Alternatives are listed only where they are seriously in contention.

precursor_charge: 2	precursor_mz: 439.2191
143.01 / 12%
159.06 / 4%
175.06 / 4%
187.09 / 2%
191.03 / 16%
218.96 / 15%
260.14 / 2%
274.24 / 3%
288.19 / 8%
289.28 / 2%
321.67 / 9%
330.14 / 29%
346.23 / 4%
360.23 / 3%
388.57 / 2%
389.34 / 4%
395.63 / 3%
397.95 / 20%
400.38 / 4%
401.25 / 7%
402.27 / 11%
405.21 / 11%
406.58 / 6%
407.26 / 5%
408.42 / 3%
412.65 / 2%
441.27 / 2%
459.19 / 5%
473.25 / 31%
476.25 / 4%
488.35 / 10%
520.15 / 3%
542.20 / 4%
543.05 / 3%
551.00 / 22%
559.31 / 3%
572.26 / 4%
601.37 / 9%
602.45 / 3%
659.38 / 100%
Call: SMWAQVR
Est. probability: 0.99
Modified residues: none
Chemical formula: C38H60N12O10S
Calculated monoisotopic mass: 876.4276 Da
Mass error: -4.5 ppm
Cleavages seen: 5 of 6
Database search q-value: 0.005
Order not fixed by the main ion series: S1-M2
Ion assignments: 159.06: W immonium, 175.06: y_1+, 191.03: a_2+, 218.96: b_2+, 274.24: y_2+, 330.14: y_5++, 402.27: y_3+, 405.21: b_3+, 473.25: y_4+, 476.25: b_4+, 659.38: y_5+

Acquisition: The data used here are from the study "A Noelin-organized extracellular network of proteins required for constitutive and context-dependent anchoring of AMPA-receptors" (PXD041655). The study covers Mus musculus and Rattus norvegicus. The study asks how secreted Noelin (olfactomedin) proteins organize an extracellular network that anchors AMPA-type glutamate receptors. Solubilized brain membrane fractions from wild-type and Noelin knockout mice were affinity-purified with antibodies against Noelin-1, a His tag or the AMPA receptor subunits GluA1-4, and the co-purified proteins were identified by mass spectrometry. Enzyme: trypsin. MS/MS fragmentation: CID. Fragment masses are of low resolution, good to about 0.5 m/z.